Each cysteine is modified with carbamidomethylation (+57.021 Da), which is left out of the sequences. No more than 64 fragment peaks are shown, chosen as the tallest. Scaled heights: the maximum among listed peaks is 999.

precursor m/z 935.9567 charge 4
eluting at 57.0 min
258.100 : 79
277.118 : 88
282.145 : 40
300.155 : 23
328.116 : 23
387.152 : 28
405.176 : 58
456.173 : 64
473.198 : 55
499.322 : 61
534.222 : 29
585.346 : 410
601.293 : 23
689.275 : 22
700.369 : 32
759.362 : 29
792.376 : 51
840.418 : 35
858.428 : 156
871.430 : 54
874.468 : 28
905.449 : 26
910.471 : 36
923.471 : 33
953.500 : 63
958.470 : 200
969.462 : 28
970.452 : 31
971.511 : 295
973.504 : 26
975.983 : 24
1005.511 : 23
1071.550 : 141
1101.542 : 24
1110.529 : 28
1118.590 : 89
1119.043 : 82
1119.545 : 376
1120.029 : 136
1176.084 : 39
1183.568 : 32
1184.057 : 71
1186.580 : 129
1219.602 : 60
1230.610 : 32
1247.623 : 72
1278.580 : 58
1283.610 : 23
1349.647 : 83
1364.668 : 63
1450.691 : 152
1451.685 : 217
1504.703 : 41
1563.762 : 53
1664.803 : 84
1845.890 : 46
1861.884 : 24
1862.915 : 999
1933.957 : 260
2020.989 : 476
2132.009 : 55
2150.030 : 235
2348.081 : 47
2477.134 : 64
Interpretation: GDSNVKGTVIFEQESESAPTTITYDISGNDPNAKR
Match confidence: 99%
Elemental formula: C158H250N44O61
Precursor mass error: +4.4 ppm
Cleavages seen: 23 of 34
Source protein: Superoxide dismutase [Cu-Zn] (SMACR_05035, A0A8S9A5J0)
Residues: 10-44
Assigned peaks: 585.346 y5; 700.369 y6; 871.430 y8; 958.470 y9; 1071.550 y10; 1186.580 y11; 1349.647 y12; 1450.691 y13; 1563.762 y14; 1664.803 y15; 1862.915 y17; 1933.957 y18; 2020.989 y19; 2150.030 y20; 1119.043 y21^2; 1183.568 y22^2; 473.198 b5; 601.293 b6; 759.362 b8; 858.428 b9; 971.511 b10; 1118.590 b11; 1247.623 b12; 1845.890 y17-NH3; 2132.009 y20-H2O; 1110.529 y21-NH3^2; 2348.081 y22-H2O; 2477.134 y23-NH3; 456.173 b5-NH3; 840.418 b9-H2O; 953.500 b10-H2O; 1101.542 b11-NH3; 1230.610 b12-NH3; 277.118 internal-FE; 282.145 internal-PTT-H2O; 300.155 internal-PTT; 387.152 internal-EQE; 405.176 internal-FEQ; 534.222 internal-FEQE; 1451.685 y13 13C

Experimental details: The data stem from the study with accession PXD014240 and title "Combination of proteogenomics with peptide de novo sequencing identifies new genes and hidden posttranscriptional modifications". Organism: Sordaria macrospora. Experimental condition: strain: R19027 (wild type); genotype: wild type; genome: PRJNA391581; material: mycelium; time: 7 days; medium: BMM liquid medium; method: trypsin digestion, pH 8. Cleaved with trypsin.